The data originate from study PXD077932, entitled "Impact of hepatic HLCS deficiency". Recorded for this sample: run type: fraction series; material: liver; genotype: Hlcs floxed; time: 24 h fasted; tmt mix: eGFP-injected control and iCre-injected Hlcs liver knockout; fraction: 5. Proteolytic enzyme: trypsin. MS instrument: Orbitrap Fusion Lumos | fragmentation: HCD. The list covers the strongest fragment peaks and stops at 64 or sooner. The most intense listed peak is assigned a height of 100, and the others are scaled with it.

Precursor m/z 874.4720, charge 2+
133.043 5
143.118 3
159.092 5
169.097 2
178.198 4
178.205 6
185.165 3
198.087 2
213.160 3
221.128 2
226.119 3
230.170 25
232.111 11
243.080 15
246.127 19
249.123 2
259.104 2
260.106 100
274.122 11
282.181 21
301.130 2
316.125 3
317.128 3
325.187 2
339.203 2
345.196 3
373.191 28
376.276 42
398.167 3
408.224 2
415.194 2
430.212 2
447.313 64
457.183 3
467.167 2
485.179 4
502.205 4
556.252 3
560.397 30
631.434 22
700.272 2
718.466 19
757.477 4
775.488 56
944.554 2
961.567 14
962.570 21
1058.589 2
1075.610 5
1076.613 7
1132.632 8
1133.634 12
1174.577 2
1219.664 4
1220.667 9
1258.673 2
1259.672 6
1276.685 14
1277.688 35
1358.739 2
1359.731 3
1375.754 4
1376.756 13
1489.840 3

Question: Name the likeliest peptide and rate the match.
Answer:
1) VC[Carbamidomethyl]IVGSGNWGSAIAK[TMT6plex] - 99%

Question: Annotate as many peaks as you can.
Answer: 376.276 y1, 447.313 y2, 560.397 y3, 631.434 y4, 718.466 y5, 775.488 y6, 961.567 y7, 1075.610 y8, 1132.632 y9, 1219.664 y10, 1276.685 y11, 1375.754 y12, 260.106 b2, 373.191 b3, 757.477 y6-H2O, 1058.589 y8-NH3, 1258.673 y11-H2O, 1358.739 y12-NH3, 232.111 a2, 345.196 a3, 185.165 int IV-CO, 213.160 int IV, 246.127 int C[Carbamidomethyl]I-CO, 259.104 int SGN, 274.122 int C[Carbamidomethyl]I, 301.130 int NW, 316.125 int GSGN, 430.212 int C[Carbamidomethyl]IVG, 133.043 imm(C(cam)), 159.092 imm(W), 230.170 whole tag, 1076.613 y8 M+1, 1359.731 y12-NH3 M+1

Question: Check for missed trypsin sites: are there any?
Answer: No missed sites.

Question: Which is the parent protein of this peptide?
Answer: Glycerol-3-phosphate dehydrogenase [NAD(+)], cytoplasmic (Gpd1, P13707), residues 6 to 20.